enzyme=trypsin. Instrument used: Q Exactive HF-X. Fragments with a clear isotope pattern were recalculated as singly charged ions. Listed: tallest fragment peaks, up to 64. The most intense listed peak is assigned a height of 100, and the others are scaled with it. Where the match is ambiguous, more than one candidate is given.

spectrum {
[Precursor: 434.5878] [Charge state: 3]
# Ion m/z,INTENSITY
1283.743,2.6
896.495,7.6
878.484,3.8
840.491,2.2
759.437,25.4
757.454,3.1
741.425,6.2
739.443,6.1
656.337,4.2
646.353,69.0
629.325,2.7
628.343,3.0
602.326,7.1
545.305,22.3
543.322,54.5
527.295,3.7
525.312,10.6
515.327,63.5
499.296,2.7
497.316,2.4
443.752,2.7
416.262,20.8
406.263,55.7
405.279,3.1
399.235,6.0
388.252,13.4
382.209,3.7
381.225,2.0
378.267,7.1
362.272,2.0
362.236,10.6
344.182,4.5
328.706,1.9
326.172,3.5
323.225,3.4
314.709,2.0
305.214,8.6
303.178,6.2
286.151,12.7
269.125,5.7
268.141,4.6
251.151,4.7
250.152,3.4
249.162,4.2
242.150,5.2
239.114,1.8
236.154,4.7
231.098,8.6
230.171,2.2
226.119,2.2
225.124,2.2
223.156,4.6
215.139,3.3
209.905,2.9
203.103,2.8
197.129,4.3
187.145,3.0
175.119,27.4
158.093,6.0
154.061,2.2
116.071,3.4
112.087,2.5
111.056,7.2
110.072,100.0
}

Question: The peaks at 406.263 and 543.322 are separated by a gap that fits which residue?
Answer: Taking the difference yields 137.059, in agreement with histidine (H), residue mass 137.059.

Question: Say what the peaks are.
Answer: 175.119 y1 +R; 303.178 y2 +Q; 416.262 y3 +L; 545.305 y4 +E; 646.353 y5 +T; 759.437 y6 +L; 896.495 y7 +H; 406.263 b1 +(+304.21)-T; 543.322 b2 +H; 328.706 b3²⁺ +L; 757.454 b4 +T; 443.752 b5²⁺ +E; 158.093 y1-NH3; 286.151 y2-NH3; 399.235 y3-NH3; 527.295 y4-H2O; 628.343 y5-H2O; 629.325 y5-NH3; 741.425 y6-H2O; 878.484 y7-H2O; 525.312 b2-H2O; 739.443 b4-H2O; 378.267 a1; 515.327 a2; 187.145 int. LT-CO; 197.129 int. LT-H2O; 203.103 int. TE-CO; 215.139 int. LT; 223.156 int. HL-CO; 231.098 int. TE; 242.150 int. LQ; 251.151 int. HL; 326.172 int. LTE-H2O; 344.182 int. LTE; 110.072 imm(H); 112.087 imm(R-NH3); 305.214 tag ion

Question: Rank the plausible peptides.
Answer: (+304.21)-THLTELQR
Confidence: 99%
Lower-ranked matches: none close

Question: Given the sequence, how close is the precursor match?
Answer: The calculated m/z equals 434.5881; accordingly, the error equals -0.6 ppm.

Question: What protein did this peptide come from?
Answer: 2-oxoglutarate dehydrogenase complex component E1 (OGDH, Q02218), residues 1001 to 1008.

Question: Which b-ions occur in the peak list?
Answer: b1, b2, b3, b4 and b5.

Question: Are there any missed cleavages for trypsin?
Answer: It has none.